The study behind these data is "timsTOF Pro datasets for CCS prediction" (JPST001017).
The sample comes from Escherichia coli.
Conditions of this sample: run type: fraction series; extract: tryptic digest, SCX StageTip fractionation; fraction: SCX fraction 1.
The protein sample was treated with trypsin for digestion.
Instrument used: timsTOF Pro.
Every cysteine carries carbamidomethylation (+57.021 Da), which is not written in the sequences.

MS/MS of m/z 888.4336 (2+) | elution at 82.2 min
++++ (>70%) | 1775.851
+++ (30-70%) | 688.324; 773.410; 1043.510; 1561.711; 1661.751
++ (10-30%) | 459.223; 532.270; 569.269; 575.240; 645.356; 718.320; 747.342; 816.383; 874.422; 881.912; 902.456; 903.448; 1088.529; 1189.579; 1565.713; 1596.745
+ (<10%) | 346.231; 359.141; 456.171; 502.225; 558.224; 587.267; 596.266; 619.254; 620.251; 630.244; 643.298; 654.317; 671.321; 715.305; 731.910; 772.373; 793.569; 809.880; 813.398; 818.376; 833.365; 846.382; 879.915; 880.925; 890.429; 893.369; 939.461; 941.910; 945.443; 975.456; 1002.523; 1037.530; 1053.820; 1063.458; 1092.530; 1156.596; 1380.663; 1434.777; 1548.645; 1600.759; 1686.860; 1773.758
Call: LTWGETWEGALDEIR
Confidence in the match: firm
Formula: C80H118N20O26 | Calculated mass: 1774.8526 Da | Precursor error: +0.0 ppm | Cleavages seen: 7 of 14 | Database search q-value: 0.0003 | Source protein: Uncharacterized protein YgeY (ygeY, P65809) | Taxon: Escherichia coli | Residues the ladder does not order: L1-T2, W3-E5, G9-A10, D12-R15
Assigned peaks: 532.270 y4, 569.269 b5-H2O, 645.356 y5, 688.324 b6, 772.373 y13-H2O^2+, 773.410 y7, 879.915 precursor-NH3^2+, 902.456 y8, 1088.529 y9, 1189.579 y10, 1561.711 y13, 1775.851 precursor